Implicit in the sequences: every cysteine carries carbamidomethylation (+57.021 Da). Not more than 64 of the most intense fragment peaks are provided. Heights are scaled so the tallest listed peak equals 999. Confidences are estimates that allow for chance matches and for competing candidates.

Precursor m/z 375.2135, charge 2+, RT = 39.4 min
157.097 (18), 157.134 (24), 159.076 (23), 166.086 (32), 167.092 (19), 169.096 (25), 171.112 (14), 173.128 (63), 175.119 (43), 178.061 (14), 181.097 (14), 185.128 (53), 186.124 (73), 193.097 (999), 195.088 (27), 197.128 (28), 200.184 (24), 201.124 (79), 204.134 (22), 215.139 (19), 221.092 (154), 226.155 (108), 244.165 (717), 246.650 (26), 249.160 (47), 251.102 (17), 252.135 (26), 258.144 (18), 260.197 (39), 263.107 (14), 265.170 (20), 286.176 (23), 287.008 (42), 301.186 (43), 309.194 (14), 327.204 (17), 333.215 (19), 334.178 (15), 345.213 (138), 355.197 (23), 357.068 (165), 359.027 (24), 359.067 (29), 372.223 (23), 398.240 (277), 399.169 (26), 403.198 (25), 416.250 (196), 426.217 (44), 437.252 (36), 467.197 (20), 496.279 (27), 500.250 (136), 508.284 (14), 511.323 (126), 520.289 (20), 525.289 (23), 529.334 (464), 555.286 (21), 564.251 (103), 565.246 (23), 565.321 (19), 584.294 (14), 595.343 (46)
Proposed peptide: GYIATPK (95%)
Formula: C35H56N8O10
Calculated mass: 748.4119 Da
Error: +0.7 ppm
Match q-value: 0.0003
Source protein: Putative carboxymethylenebutenolidase (aq_1997, O67802)
Residues: 16-22
Residues whose order the peaks leave open: G1-Y2, P6-K7
Ion assignments: {"y2": 244.165, "y3": 345.213, "y4": 416.250, "y5": 529.334, "y5^2+": 265.170, "b2": 221.092, "b3": 334.178, "y2-H2O": 226.155, "y3-H2O": 327.204, "y4-H2O": 398.240, "y5-H2O": 511.323, "a2": 193.097, "internal IA-CO": 157.134, "internal IA": 185.128, "internal IAT": 286.176}

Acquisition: organism=Aquifex aeolicus. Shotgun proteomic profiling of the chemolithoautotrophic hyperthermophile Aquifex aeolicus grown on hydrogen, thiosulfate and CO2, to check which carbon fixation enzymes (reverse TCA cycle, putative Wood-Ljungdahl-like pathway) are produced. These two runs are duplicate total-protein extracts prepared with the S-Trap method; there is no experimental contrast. Recorded for this sample: strain: VF5; material: cells; medium: SME mineral medium with thiosulfate under H2/CO2; time: late exponential phase; extract: total protein extract (5% SDS), S-Trap digestion. The digest was prepared with trypsin. Spectra from Q Exactive, fragmentation method HCD.